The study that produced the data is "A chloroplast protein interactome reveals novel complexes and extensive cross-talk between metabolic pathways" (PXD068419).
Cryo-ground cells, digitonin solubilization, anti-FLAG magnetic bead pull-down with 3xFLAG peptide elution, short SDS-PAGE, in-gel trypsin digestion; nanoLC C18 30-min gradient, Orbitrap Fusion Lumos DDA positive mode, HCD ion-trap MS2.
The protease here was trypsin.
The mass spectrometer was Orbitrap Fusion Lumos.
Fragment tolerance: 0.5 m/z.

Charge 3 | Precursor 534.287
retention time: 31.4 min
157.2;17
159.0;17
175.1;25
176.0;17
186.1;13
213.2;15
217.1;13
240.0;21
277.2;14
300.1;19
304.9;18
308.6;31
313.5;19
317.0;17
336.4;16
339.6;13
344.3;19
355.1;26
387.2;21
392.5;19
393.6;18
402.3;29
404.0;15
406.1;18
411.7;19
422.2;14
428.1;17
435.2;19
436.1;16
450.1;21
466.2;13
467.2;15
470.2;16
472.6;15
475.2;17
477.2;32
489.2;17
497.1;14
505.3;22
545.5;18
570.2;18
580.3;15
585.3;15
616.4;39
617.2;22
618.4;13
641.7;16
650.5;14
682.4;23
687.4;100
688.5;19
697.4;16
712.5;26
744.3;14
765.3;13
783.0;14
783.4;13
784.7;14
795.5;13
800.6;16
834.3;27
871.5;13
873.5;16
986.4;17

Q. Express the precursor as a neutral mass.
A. That works out to 1599.839 Da: (m/z − 1.00728) × 3.

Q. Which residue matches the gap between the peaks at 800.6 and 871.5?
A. The residue mass of alanine (A) is 71.0, which matches the gap of 70.9.

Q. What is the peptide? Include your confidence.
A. {"QQDIMNAIAAKLER": "99%"}

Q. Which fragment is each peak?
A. 175.1 [y1 +R]; 545.5 [y4 +KLE]; 616.4 [y5 +A]; 687.4 [y6 +A]; 800.6 [y7 +I]; 871.5 [y8 +A]; 355.1 [b3-NH3]; 308.6 [y5++ or b5++]; 688.5 [y6 13C]

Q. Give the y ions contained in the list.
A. y1, y4, y5, y6, y7 and y8.